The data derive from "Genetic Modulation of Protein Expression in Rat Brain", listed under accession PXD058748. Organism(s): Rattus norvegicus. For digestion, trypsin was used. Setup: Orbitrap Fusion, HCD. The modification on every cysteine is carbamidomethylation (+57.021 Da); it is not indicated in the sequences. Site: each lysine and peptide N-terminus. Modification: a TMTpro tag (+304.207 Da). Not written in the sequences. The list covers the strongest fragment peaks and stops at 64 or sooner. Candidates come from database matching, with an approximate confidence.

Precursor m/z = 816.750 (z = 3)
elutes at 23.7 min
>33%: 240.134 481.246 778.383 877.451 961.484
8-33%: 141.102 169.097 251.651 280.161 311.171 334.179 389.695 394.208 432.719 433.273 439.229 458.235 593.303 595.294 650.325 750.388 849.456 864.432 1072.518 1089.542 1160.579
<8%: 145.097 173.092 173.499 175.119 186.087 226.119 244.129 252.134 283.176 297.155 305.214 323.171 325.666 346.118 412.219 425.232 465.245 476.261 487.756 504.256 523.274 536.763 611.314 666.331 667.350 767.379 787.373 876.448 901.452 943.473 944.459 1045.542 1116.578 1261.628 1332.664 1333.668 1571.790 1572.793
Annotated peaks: 175.119 [y1 +R], 458.235 [y4 +GPE], 595.294 [y5 +H], 666.331 [y6 +A], 767.379 [y7 +T], 864.432 [y8 +P], 432.719 [y8(2+)], 961.484 [y9 +P], 481.246 [y9(2+)], 1089.542 [y10 +Q], 1160.579 [y11 +A], 1261.628 [y12 +T], 1332.664 [y13 +A], 1571.790 [y16 +PAA], 433.273 [b1 +Q], 593.303 [b2 +C], 650.325 [b3 +G], 778.383 [b4 +Q], 877.451 [b5 +V], 1045.542 [b7 +PA], 1116.578 [b8 +A], 943.473 [y9-18], 944.459 [y9-17], 1072.518 [y10-17], 536.763 [y10-17(2+)], 750.388 [a4], 849.456 [a5], 141.102 [internal PA-28], 145.097 [internal AT-28], 169.097 [internal PA], 173.092 [internal AT], 186.087 [internal GQ], 226.119 [internal QP], 240.134 [internal PAA], 244.129 [internal AAT], 297.155 [internal AQP], 311.171 [internal PAAA], 323.171 [internal QPP], 346.118 [internal CGQ], 394.208 [internal AQPP], 412.219 [internal PAAAT], 504.256 [internal PPTAH], 305.214 [tag ion], 1333.668 [y13 M+1], 1572.793 [y16 M+1]
Likeliest peptide: QCGQVPAAATAQPPTAHGPER (prob. 99%)
Mods: only the fixed ones | Elemental formula: C97[13C]7H167N31[15N]2O33S | Calculated monoisotopic mass: 2447.2300 Da | Intensity explained: 83% | Backbone bonds with an ion: 17 of 20 | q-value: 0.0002 | Stretches of unproven order: P6-A7, G18-E20